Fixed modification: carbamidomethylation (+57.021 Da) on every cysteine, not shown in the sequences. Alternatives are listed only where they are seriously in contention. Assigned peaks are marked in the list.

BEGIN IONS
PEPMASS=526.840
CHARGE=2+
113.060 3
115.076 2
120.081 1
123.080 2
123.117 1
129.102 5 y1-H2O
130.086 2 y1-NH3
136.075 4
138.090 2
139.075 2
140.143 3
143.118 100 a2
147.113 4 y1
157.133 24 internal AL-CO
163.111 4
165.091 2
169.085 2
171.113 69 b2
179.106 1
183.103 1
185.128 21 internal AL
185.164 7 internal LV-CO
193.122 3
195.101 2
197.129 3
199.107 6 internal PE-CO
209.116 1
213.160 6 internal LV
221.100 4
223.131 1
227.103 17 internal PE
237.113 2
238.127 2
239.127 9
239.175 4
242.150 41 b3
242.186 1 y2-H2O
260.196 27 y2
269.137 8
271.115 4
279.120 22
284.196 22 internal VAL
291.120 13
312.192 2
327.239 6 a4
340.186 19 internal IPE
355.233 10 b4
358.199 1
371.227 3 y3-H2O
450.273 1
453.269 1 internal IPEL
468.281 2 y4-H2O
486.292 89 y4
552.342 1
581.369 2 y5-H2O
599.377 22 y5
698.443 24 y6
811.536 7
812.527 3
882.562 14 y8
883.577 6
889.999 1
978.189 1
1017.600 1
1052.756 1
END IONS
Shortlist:
* AVALVIPELK - 0.99
Modifications: none; Theoretical neutral mass: 1051.6641 Da; Explained intensity: 80%; Backbone bonds with an ion: 7 of 9; Order taken from the database: A1-V2, P7-E8

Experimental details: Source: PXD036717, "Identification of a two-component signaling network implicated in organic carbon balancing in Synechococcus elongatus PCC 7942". Sample origin: Synechococcus elongatus PCC 7942 = FACHB-805. Enzyme used for proteolysis: trypsin. The mass spectrometer was Q Exactive. Fragment m/z values are singly charged equivalents where a charge could be assigned, and as recorded otherwise.